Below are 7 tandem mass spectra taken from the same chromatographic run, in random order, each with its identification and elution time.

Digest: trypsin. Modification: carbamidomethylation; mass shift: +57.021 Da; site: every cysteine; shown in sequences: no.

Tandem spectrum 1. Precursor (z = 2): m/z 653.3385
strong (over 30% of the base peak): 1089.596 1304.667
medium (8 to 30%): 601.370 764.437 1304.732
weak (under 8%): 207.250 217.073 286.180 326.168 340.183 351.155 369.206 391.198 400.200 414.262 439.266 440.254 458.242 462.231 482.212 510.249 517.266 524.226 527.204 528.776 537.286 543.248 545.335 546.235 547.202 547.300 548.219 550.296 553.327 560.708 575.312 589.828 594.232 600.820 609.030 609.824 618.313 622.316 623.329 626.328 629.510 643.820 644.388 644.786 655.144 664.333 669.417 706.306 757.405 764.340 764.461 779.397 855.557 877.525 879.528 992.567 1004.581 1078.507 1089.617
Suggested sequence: SEPDIYNAIKR - very strong, 99%
Peak identities:
326.168: internal PDI
391.198: internal IYN
439.266: y(7)^2
462.231: internal IYNA
524.226: b(5)-H2O
600.820: y(10)-H2O^2
601.370: y(5)
609.824: y(10)^2
764.437: y(6)
877.525: y(7)
992.567: y(8)
1089.596: y(9)
Recorded at 25.4 min

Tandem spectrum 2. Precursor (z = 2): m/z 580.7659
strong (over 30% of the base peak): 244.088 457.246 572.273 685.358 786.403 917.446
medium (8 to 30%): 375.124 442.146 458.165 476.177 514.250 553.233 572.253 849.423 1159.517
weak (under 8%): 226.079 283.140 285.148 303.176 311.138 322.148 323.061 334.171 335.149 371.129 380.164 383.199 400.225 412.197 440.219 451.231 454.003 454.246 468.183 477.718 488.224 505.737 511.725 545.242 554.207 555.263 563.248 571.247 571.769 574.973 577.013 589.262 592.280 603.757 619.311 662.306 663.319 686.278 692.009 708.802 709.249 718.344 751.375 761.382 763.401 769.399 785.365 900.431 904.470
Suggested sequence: DQMTLDGPQR - very strong, 99%
Peak identities:
226.079: b(2)-H2O
244.088: b(2)
283.140: internal GPQ
303.176: y(2)
334.171: y(6)-H2O^2
375.124: b(3)
383.199: y(3)-NH3
400.225: y(3)
440.219: y(4)-NH3
457.246: y(4)
458.165: b(4)-H2O
476.177: b(4)
514.250: y(9)-H2O^2
571.247: b(5)-H2O
571.769: precursor-H2O^2
572.253: precursor-NH3^2
572.273: y(5)
589.262: b(5)
685.358: y(6)
686.278: b(6)-H2O
786.403: y(7)
900.431: y(8)-NH3
917.446: y(8)
Recorded at 16.3 min

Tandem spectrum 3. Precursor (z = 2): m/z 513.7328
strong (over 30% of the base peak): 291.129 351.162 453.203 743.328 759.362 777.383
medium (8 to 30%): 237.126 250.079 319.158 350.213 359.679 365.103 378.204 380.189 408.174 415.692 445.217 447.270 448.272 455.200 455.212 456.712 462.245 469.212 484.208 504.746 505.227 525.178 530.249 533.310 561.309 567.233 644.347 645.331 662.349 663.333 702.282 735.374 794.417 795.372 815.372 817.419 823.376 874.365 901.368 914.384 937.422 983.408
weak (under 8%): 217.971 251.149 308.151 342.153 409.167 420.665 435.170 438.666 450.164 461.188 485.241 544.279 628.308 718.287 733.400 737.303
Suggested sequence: NPIHVTDCA - very strong, 99%
Peak identities:
350.213: internal IHV
365.103: y(3)
380.189: b(7)-H2O^2
445.217: b(4)-NH3
447.270: internal PIHV
453.203: internal HVTD
456.712: y(8)^2
462.245: b(4)
469.212: b(8)^2
505.227: precursor-NH3^2
544.279: b(5)-NH3
561.309: b(5)
644.347: b(6)-H2O
645.331: b(6)-NH3
662.349: b(6)
702.282: y(6)
759.362: b(7)-H2O
777.383: b(7)
815.372: y(7)
937.422: b(8)
Recorded at 12.9 min

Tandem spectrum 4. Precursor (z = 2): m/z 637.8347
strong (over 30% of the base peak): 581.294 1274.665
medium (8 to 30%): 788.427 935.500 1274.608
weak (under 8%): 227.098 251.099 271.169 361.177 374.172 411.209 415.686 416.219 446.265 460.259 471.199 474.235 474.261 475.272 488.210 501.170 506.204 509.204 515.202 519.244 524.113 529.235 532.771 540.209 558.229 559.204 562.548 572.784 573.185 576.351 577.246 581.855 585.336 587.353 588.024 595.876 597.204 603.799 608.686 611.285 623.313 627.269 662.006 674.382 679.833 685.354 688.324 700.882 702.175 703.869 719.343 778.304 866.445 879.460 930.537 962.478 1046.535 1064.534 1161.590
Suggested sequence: IPEFNSIIGQ[+0.9840]R - very strong, 98%
Peak identities:
361.177: y(3)
374.172: internal PEF
474.261: y(4)
488.210: internal PEFN
532.771: y(9)^2
572.784: y(10)-NH3^2
581.294: y(10)^2
587.353: y(5)
674.382: y(6)
688.324: b(6)
788.427: y(7)
935.500: y(8)
1046.535: y(9)-H2O
1064.534: y(9)
1161.590: y(10)
1274.665: precursor
Recorded at 53.4 min

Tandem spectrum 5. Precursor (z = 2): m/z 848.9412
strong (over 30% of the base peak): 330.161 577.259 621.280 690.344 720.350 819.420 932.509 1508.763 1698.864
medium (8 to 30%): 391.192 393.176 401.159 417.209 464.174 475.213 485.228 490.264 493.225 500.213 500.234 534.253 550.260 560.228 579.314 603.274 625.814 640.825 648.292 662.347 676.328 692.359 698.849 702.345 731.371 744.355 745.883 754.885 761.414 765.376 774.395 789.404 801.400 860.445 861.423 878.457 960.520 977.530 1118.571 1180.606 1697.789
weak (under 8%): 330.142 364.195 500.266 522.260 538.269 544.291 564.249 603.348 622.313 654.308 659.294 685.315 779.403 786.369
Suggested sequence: DLTYQVVLGEYNLAV - very strong, 99%
Peak identities:
330.161: b(3)
393.176: internal TYQ
464.174: internal GEYN
475.213: b(4)-H2O
490.264: internal YQVV
493.225: b(4)
579.314: y(5)
603.274: b(5)-H2O
621.280: b(5)
690.344: y(6)-H2O
692.359: a(6)
702.345: b(6)-H2O
720.350: b(6)
765.376: y(7)
801.400: b(7)-H2O
819.420: b(7)
860.445: y(8)-H2O
861.423: y(8)-NH3
878.457: y(8)
932.509: b(8)
960.520: y(9)-NH3
977.530: y(9)
1118.571: b(10)
1508.763: b(13)
Recorded at 92.4 min

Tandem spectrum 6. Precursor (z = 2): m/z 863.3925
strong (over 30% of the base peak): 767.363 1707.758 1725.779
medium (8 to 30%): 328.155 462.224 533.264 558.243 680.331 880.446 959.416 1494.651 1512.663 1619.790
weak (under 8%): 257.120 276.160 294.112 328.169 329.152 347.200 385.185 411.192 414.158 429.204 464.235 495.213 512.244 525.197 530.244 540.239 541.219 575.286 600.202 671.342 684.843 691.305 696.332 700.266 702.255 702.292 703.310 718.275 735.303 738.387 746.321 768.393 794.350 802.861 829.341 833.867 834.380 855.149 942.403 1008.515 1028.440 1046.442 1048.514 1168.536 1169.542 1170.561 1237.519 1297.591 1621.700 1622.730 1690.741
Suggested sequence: NVNTECQLSFADATR - very strong, 99%
Peak identities:
276.160: y(2)
328.155: b(3)
347.200: y(3)
411.192: b(4)-H2O
429.204: b(4)
462.224: y(4)
533.264: y(5)
540.239: b(5)-H2O
541.219: b(5)-NH3
558.243: b(5)
680.331: y(6)
691.305: y(12)-NH3^2
700.266: b(6)-H2O
718.275: b(6)
767.363: y(7)
880.446: y(8)
942.403: b(8)-NH3
959.416: b(8)
1008.515: y(9)
1028.440: b(9)-H2O
1046.442: b(9)
1168.536: y(10)
1169.542: y(10) M+1
1297.591: y(11)
1494.651: y(13)-H2O
1512.663: y(13)
1725.779: precursor
Recorded at 35.3 min

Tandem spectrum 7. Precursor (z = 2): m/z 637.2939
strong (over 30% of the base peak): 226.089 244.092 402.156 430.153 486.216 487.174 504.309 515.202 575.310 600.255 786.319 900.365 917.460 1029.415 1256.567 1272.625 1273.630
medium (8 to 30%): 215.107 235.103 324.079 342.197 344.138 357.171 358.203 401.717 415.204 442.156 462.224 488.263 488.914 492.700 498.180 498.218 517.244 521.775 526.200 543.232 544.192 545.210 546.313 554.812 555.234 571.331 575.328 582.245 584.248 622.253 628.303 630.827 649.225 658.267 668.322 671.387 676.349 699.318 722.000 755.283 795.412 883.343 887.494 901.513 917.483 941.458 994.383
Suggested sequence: NQDEIGENELL - very strong, 99%
Peak identities:
357.171: internal NEL
430.153: internal GENE
486.216: internal QDEI
487.174: b(4)
488.263: y(4)
582.245: b(5)-H2O
600.255: b(5)
786.319: b(7)
883.343: b(8)-NH3
900.365: b(8)
1029.415: b(9)
Recorded at 50.0 min